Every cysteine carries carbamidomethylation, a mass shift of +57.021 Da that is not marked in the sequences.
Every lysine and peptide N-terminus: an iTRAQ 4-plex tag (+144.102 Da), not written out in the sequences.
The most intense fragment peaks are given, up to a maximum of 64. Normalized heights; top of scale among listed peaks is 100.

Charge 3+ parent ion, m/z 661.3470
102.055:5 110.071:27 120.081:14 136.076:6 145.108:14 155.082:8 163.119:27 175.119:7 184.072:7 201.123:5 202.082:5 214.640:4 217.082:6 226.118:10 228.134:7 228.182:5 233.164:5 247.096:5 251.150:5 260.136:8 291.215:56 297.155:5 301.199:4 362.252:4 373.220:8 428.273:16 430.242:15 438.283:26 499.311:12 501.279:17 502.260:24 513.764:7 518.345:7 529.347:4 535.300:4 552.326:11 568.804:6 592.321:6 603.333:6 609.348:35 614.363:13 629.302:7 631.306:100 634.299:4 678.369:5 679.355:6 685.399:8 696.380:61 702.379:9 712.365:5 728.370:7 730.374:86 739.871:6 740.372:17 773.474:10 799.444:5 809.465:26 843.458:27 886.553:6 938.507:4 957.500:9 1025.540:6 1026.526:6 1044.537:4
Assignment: DLEEVLNSELSGNFK
Confidence: 99%
Modified residues: only the fixed ones; Molecular formula: C81[13C]6H140N20[15N]2O30; Error: -2.8 ppm; Share of listed intensity explained: 67%; Organism: Mus musculus; Measured neutral mass: 1981.019 Da
Fragment assignments:
291.215 → y1
438.283 → y2
552.326 → y3
609.348 → y4
696.380 → y5
809.465 → y6
938.507 → y7
1025.540 → y8
260.136 → b1
373.220 → b2
502.260 → b3
631.306 → b4
730.374 → b5
843.458 → b6
957.500 → b7
1044.537 → b8
535.300 → y3-NH3
592.321 → y4-NH3
678.369 → y5-H2O
679.355 → y5-NH3
712.365 → b5-H2O
1026.526 → b8-H2O
702.379 → a5
184.072 → NS-H2O internal
201.123 → LS internal
202.082 → NS internal
217.082 → SE internal
228.134 → LN internal
102.055 → imm. E
120.081 → imm. F
145.108 → intact tag

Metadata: Organism(s): Mus musculus. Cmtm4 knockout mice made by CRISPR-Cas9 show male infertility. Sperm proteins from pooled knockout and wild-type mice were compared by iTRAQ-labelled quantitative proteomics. Sample details: material: sperm; itraq mix: Cmtm4 knockout and wild type. The sample was digested using trypsin. The mass spectrometer was Q Exactive.